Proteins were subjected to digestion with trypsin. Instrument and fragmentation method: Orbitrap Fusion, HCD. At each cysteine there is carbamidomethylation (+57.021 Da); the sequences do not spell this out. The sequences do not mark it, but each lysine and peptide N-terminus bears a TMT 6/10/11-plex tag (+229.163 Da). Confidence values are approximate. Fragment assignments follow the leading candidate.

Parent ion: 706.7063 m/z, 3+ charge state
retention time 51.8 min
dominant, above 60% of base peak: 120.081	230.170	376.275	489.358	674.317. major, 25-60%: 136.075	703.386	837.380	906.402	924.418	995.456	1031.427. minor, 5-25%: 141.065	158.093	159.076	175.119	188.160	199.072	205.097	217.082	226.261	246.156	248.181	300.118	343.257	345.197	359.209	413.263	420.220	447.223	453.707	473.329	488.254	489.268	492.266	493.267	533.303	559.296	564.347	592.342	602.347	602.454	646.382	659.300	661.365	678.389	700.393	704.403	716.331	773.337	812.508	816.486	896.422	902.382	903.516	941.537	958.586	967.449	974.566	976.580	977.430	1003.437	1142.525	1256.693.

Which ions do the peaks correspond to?
376.275: y1 +K; 489.358: y2 +I; 602.454: y3 +L; 976.580: y7; 359.209: b1 +E; 488.254: b2 +E; 559.296: b3 +A; 674.317: b4 +D; 837.380: b5 +Y; 924.418: b6 +S; 995.456: b7 +A; 1142.525: b8 +F; 958.586: y7-H2O; 906.402: b6-H2O; 977.430: b7-H2O; 896.422: a6; 967.449: a7; 141.065: internal SA-H2O; 159.076: internal SA; 199.072: internal TD-H2O; 205.097: internal FG; 217.082: internal TD; 120.081: F immonium; 136.075: Y immonium; 230.170: whole tag

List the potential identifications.
EEADYSAFGTDTLIK (prob. 99%)